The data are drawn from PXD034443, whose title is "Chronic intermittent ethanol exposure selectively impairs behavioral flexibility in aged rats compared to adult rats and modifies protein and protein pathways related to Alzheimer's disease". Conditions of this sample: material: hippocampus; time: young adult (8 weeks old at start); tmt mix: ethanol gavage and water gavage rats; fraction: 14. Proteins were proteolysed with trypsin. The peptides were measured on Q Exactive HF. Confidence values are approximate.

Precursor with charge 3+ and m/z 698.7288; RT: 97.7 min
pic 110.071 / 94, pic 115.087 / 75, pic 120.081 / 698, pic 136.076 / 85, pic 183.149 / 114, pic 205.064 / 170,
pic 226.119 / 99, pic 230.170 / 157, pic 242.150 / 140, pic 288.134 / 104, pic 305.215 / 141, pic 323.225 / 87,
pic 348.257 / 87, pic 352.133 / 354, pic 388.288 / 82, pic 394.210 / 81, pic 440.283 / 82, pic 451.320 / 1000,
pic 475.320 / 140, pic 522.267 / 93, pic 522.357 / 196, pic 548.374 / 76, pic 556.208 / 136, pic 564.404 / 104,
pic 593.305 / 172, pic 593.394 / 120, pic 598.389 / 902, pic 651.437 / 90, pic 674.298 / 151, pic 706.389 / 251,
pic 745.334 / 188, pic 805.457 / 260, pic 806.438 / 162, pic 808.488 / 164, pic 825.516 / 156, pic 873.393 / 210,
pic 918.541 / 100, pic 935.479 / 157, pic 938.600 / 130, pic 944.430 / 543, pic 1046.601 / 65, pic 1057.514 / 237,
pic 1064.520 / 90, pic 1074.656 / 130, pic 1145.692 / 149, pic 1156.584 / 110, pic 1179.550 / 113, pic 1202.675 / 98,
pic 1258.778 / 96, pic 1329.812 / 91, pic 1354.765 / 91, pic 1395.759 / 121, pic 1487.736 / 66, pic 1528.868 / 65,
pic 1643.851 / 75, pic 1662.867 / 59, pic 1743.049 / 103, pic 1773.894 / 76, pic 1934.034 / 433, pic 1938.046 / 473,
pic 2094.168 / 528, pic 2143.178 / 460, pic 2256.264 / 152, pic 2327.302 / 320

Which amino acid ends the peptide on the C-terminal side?
Lysine (K).

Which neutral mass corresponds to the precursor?
Mass (neutral) 2093.165 Da, computed as (m/z − 1.00728) × 3.

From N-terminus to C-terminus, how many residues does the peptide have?
17 residues.

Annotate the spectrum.
* 451.320 = y1 +K[TMTpro]
* 598.389 = y2 +F
* 825.516 = y4 +QV
* 938.600 = y5 +L
* 1743.049 = y14
* 205.064 = b2 +M[Oxidation]G
* 352.133 = b3 +F
* 674.298 = b7
* 745.334 = b8 +A
* 873.393 = b9 +Q
* 944.430 = b10 +A
* 1057.514 = b11 +L
* 1156.584 = b12 +V
* 1643.851 = b16
* 808.488 = y4-NH3
* 288.134 = b3-CH4SO
* 2094.168 = precursor
* 226.119 = int. PGA
* 242.150 = int. LQ
* 394.210 = int. PPGAA
* 522.267 = int. PPGAAQ
* 120.081 = imm(F)
* 305.215 = intact tag

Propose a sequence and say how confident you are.
M[Oxidation]GFPPGAAQALVLQVFK[TMTpro] - 99%

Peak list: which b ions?
b2, b3, b7, b8, b9, b10, b11, b12 and b16.

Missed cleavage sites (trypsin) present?
No site was missed.